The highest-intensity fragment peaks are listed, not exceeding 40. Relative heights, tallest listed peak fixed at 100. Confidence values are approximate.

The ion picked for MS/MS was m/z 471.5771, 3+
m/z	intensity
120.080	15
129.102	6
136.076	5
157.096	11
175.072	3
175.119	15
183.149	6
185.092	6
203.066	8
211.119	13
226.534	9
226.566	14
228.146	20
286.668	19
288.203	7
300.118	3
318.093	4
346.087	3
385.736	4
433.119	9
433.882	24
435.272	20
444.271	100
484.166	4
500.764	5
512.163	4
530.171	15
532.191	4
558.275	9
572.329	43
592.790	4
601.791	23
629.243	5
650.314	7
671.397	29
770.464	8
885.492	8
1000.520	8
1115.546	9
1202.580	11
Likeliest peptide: LPSDDDVVHFLR
How sure: 99%
Modifications: none | Monoisotopic mass: 1411.7096 Da | Precursor mass error: -0.1 ppm | Share of listed intensity explained: 66% | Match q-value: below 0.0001 | Protein's organism: Fervidobacterium pennivorans
Labelled peaks: y1 +R at 175.119, y2 +L at 288.203, y3 +F at 435.272, y4 +H at 572.329, y4^2+ at 286.668, y5 +V at 671.397, y6 +V at 770.464, y6^2+ at 385.736, y7 +D at 885.492, y8 +D at 1000.520, y8^2+ at 500.764, y9 +D at 1115.546, y9^2+ at 558.275, y10 +S at 1202.580, y10^2+ at 601.791, y11^2+ +P at 650.314, y11^3+ at 433.882, y10-18^2+ at 592.790, a2 at 183.149, PS-28 internal at 157.096, SD-28 internal at 175.072, PS internal at 185.092, SD internal at 203.066, PSD internal at 300.118, SDD internal at 318.093, DDD internal at 346.087, SDDD internal at 433.119, PSDDD internal at 530.171, PSDDDV internal at 629.243, immonium F at 120.080

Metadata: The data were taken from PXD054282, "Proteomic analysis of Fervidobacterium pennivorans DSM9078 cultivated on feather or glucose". Derived from Fervidobacterium pennivorans DSM 9078. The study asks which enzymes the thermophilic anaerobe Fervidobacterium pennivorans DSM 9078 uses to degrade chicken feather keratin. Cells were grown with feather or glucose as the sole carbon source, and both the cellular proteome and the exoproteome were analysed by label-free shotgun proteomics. Experimental condition: strain: DSM 9078; genome: CP003260. Protein digestion was performed with trypsin. Instrument: Orbitrap Exploris 480.